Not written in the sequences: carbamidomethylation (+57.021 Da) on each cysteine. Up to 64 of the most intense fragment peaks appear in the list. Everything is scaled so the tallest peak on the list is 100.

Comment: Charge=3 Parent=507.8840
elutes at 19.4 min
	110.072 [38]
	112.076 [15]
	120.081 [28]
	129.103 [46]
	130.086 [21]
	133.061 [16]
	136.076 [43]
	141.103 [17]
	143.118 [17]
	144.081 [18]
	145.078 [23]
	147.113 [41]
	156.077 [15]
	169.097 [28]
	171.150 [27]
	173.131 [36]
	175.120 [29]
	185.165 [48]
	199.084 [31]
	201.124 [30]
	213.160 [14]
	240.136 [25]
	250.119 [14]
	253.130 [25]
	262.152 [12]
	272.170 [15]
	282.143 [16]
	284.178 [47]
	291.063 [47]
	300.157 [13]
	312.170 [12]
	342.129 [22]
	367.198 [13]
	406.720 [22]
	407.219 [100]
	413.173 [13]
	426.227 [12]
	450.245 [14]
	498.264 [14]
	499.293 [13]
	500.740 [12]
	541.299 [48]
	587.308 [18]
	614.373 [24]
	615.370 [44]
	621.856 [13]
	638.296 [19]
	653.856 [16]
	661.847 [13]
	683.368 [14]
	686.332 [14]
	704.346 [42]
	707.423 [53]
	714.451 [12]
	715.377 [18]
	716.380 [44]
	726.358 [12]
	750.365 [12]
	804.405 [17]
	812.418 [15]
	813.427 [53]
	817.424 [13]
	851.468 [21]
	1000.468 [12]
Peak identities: imm. H (110.072); imm. F (120.081); imm. Y (136.076); y1 (175.120); y3 (450.245); y7²⁺ (500.740); y4 (587.308); y5 (750.365); y7 (1000.468)
Match: DCM(+15.99)VSYYHFQR
Assignment confidence: 90%
Elemental formula: C66H92N18O20S2; Calculated mass: 1520.6177 Da; Backbone bonds with an ion: 5 of 10; Protein match: Sulfotransferase 1C2 (SULT1C2, O00338); Organism: Homo sapiens; Order not shown by the fragments: D1-V4, S5-Y6, F9-Q10

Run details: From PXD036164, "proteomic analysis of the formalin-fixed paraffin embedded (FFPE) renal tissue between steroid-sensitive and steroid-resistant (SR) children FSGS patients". The sample is from Homo sapiens. The protease used was trypsin. Acquired on Q Exactive HF with HCD.